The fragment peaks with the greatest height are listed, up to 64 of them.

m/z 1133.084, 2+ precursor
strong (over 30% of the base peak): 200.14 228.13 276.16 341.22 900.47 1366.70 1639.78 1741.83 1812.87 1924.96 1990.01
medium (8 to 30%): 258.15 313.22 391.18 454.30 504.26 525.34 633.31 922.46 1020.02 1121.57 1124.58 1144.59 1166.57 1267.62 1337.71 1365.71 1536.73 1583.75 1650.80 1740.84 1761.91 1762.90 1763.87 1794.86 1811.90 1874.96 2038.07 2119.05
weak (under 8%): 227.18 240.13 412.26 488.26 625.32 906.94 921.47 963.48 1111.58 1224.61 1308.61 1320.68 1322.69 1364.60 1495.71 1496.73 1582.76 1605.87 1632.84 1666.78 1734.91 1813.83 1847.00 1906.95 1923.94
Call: NILIATGSEVTPFPGLEIDEK plus a sodium ion in place of a proton (+21.982 Da), site not determined
Estimated probability: 90%
Neutral mass: 2264.153 Da
Interpreted peaks:
- a2, 200.14
- internal IL, 227.18
- b2, 228.13
- y2-H2O, 258.15
- y2, 276.16
- a3, 313.22
- b3, 341.22
- y3, 391.18
- b4, 454.30
- y4, 504.26
- b5, 525.34
- internal PGLEID, 625.32
- y5, 633.31
- y8, 900.47
- b9, 921.47
- precursor-NH3 2+, 1124.58
- y10, 1144.59
- a13, 1337.71
- b13, 1365.71
- y13, 1495.71
- y14, 1582.76
- y15, 1639.78
- y16, 1740.84
- b17, 1761.91
- y17-NH3, 1794.86
- y18-H2O, 1906.95
- y18, 1924.96
- b19, 1990.01
- b20, 2119.05

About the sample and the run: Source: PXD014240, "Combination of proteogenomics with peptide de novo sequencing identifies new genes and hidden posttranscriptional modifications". Sample source (organism): Sordaria macrospora. Conditions of this sample: strain: R19027 (wild type); genotype: wild type; genome: PRJNA391581; material: mycelium; time: 7 days; medium: BMM liquid medium; method: trypsin digestion, pH 8. Proteolysis was carried out with trypsin.